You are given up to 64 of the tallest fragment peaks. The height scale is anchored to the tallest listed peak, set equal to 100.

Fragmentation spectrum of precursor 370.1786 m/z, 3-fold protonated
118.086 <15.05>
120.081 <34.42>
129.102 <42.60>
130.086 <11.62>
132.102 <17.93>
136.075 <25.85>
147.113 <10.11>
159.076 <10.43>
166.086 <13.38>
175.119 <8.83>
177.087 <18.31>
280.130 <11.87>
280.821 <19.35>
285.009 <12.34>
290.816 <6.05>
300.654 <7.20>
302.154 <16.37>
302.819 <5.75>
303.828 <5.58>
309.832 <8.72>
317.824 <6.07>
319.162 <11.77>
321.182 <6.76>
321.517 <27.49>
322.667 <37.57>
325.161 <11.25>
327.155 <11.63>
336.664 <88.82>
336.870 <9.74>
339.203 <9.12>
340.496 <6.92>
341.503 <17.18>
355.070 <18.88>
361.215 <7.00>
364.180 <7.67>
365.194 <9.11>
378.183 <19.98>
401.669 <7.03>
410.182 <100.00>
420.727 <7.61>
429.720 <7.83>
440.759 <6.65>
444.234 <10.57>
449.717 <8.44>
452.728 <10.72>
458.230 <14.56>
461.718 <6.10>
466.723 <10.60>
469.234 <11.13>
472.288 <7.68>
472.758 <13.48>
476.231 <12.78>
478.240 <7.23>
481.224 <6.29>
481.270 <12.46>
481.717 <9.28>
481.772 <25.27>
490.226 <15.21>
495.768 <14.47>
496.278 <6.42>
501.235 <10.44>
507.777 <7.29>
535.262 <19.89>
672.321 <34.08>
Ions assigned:
- 136.075: imm Y
- 159.076: y2-H2O
- 177.087: y2
- 336.664: b5++
- 401.669: b6-NH3++
- 410.182: b6++
- 466.723: b7++
- 501.235: b8-H2O++
- 535.262: b4
- 672.321: b5
Candidates, best first:
- TRYNHM(+15.99)LSA (fairly confident)
Formula: C46H73N15O15S
Monoisotopic mass: 1107.5131 Da
Precursor mass error: +0.8 ppm
Matched intensity: 32%
Protein match: Condensin complex subunit 1 (NCAPD2, Q15021)
Organism: Homo sapiens

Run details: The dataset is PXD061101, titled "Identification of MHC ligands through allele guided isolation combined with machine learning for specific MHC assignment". Sample from Homo sapiens. The sample: strain: LP-1; material: cell line MHC class I immunopeptides; extract: 20% acetonitrile C18 elution. There was no protease digestion in this experiment. The peptide ions were fragmented by HCD; the mass spectrometer was Q Exactive.